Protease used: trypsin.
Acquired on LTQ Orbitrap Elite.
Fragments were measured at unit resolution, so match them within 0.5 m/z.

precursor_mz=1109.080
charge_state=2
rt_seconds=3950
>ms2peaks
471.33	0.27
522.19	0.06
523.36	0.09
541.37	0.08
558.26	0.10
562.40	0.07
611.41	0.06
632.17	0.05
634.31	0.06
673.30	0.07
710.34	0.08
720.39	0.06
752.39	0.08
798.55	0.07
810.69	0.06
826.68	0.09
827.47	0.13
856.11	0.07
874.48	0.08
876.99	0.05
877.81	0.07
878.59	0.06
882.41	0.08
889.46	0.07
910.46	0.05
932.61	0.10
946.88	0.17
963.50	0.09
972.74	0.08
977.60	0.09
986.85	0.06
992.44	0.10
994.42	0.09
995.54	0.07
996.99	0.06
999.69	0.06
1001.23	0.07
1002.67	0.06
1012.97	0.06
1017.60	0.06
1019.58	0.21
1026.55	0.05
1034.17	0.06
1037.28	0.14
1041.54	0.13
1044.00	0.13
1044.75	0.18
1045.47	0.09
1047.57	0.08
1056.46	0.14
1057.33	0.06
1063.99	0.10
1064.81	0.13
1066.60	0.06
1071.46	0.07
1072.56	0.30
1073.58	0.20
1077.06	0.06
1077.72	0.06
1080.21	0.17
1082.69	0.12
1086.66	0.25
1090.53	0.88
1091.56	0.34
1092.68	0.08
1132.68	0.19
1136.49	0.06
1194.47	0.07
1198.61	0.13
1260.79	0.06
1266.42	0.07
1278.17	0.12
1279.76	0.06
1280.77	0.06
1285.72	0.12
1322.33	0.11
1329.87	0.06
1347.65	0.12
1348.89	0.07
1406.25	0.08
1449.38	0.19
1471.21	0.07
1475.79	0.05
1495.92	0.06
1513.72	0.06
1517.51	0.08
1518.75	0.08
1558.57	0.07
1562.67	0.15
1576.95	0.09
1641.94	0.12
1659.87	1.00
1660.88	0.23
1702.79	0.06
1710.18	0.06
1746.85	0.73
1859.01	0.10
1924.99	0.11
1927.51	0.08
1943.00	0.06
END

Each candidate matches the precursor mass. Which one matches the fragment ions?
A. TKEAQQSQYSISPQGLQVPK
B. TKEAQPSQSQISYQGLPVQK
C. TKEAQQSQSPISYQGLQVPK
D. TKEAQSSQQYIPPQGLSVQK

Option B: TKEAQPSQSQISYQGLPVQK.

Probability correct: 0.99
Peak assignments: 471.33 y4; 541.37 b5-NH3; 558.26 b5; 752.39 y7-NH3; 932.61 y8; 994.42 y18^2+; 1019.58 y9; 1132.68 y10; 1198.61 b11; 1260.79 y11; 1285.72 b12; 1329.87 y12-H2O; 1347.65 y12; 1475.79 y13; 1562.67 y14; 1641.94 y15-H2O; 1659.87 y15; 1660.88 y15 isotope; 1746.85 b16; 1859.01 y17; 1924.99 b18-H2O; 1943.00 b18